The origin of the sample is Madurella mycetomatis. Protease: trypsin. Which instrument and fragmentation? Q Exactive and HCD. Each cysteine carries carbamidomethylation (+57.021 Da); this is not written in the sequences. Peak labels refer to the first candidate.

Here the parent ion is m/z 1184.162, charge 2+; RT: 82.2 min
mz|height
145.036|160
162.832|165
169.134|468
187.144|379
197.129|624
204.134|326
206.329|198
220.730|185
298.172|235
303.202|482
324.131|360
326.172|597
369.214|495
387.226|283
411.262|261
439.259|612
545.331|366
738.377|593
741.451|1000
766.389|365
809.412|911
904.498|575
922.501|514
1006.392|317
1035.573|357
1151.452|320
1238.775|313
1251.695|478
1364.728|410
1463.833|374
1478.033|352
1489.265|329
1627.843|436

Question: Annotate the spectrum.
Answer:
a2	187.144
b2-18	197.129
y2	204.134
b3-18	298.172
y3	303.202
internal HDA	324.131
internal PVE	326.172
b4-18	369.214
b4	387.226
y5	545.331
b7	738.377
y7	741.451
b8	809.412
y8	904.498
b9	922.501
b10	1035.573
b13	1364.728
b14	1463.833

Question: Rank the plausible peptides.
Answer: TLTAVHDAILTDLVYPVEIVGK (firm)

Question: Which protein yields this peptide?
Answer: 40S ribosomal protein S7 (MMYC01_201837, A0A175WDV5), residues 127 to 148.